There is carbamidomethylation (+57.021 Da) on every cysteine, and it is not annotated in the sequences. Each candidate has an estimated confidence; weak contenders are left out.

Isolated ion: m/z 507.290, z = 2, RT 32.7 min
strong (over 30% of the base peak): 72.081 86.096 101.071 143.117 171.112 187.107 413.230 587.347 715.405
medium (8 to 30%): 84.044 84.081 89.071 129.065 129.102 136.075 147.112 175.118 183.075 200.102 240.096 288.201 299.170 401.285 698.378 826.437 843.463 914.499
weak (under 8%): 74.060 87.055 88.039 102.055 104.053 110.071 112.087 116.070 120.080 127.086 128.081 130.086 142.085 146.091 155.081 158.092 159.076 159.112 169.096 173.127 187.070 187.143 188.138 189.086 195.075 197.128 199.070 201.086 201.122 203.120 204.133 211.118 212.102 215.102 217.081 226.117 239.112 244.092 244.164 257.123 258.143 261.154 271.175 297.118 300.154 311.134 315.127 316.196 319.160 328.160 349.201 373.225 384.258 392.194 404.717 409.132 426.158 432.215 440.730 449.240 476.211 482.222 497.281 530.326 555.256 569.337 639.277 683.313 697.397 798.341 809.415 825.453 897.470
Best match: VAQQGELLR 0.99
Modified residues: none; Molecular formula: C43H76N14O14; Bond coverage: 8 of 8; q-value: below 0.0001; From protein: Bifunctional glutamate/proline--tRNA ligase (EPRS1, A0A671YUF6); Location: 836-844; Organism: Sparus aurata; Observed mass: 1012.565 Da; Stretches of unproven order: none
Peak assignments:
72.081  immonium V
84.044  immonium E-H2O
86.096  immonium L/I
101.071  immonium Q
102.055  immonium E
112.087  immonium R-NH3
143.117  a2
158.092  y1-NH3
159.076  internal GE-CO
171.112  b2
175.118  y1
187.070  internal GE
200.102  internal AQ
257.123  internal QQ
271.175  a3
288.201  y2
297.118  internal QGE-H2O
299.170  b3
300.154  internal GEL
315.127  internal QGE
328.160  internal AQQ
349.201  y6-H2O++
384.258  y3-NH3
401.285  y3
413.230  y7-H2O++
449.240  y8-NH3++
530.326  y4
569.337  y5-H2O
587.347  y5
697.397  y6-H2O
698.378  y6-NH3
715.405  y6
825.453  y7-H2O
826.437  y7-NH3
843.463  y7
897.470  y8-NH3
914.499  y8
Probably co-isolated: DVDGAYMNK (2+), giving y1 147.112, b2 215.102, y2 261.154, y3 392.194, y4 555.256, y6 683.313, y7 798.341

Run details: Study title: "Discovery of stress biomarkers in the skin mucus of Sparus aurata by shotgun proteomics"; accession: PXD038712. Source organism: Sparus aurata. Experimental condition: material: skin mucus; treatment: repeated net-handling. Cleaved with trypsin. The instrument used was Q Exactive.